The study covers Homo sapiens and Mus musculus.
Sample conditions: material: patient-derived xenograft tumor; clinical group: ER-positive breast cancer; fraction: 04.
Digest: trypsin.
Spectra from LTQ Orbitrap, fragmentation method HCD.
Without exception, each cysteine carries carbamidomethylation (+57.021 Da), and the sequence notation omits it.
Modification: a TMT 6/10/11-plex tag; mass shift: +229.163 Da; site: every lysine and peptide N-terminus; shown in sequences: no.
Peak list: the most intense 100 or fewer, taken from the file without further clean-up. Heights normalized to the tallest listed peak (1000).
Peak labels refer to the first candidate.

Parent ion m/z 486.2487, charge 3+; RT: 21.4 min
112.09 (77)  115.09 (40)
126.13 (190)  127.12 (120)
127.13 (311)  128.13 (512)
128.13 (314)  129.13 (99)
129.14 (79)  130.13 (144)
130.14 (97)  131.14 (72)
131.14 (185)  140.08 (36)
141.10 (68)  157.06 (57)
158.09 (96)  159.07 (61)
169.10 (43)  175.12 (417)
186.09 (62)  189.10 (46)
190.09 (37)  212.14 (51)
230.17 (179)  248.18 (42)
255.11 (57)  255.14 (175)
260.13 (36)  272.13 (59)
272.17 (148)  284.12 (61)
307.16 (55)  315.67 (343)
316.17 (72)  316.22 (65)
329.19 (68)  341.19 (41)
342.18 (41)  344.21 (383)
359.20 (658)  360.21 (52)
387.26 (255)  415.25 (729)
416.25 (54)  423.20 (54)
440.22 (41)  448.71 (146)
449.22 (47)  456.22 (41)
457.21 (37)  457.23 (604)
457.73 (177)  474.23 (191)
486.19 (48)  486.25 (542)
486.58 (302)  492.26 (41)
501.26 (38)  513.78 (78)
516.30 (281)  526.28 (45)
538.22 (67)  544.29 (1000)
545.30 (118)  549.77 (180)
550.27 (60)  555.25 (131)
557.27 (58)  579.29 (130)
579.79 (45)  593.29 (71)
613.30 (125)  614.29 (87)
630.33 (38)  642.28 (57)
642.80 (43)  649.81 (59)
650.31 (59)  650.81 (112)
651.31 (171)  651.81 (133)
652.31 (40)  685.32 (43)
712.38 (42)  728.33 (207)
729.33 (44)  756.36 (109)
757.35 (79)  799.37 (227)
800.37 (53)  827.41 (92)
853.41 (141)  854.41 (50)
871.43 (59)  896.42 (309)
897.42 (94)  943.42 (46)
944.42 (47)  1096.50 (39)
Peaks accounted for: y1 (175.12); y2 (272.17); y3 (359.20); y4 (474.23); y5 (630.33); y5 2+ (315.67); y8 2+ (457.23); y10 2+ (557.27); b1 (344.21); b2 (415.25); b3 (544.29); b5 (712.38); b6 (827.41); b7 2+ (492.26); b8 2+ (549.77); b9 2+ (593.29); y1-NH3 (158.09); y2-NH3 (255.14); y3-H2O (341.19); y3-NH3 (342.18); y4-H2O (456.22); y4-NH3 (457.21); y5-NH3 (613.30); y5-NH3 2+ (307.16); y6-NH3 (728.33); y7-NH3 (799.37); y8-NH3 (896.42); y8-NH3 2+ (448.71); y10-NH3 (1096.50); b3-H2O (526.28); a1 (316.22); a2 (387.26); a3 (516.30); p 3+ (486.25); PA-CO internal (141.10); PA internal (169.10); DR internal (272.13); PAD internal (284.12); PADR internal (440.22); PADRD internal (555.25); PADRDS internal (642.28); immonium R-NH3 (112.09); cleaved tag (230.17); reporter (126.13); reporter (127.12); reporter (127.13); reporter (128.13); reporter (128.13); reporter (129.13); reporter (129.14); reporter (130.13); reporter (130.14); reporter (131.14); reporter (131.14); y5 2+ iso1 (316.17); y3 iso1 (360.21); b2 iso1 (416.25); y8-NH3 2+ iso1 (449.22); y8 2+ iso1 (457.73); p 3+ iso1 (486.58); b3 iso1 (545.30); b8 2+ iso1 (550.27); y6-NH3 iso1 (729.33); y7-NH3 iso1 (800.37); y8-NH3 iso1 (897.42)
Best hit: NAEPADRDSPR
Estimated confidence: high, 99%
PTMs: only the fixed ones
Cleavages seen: 9 of 10
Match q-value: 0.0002
Source protein: UDP-N-acetylhexosamine pyrophosphorylase-like protein 1 (UAP1L1, Q3KQV9)
Protein positions: 411-421
Species: Homo sapiens
Measured neutral mass: 1455.724 Da
Order not fixed by the main ion series: P4-A5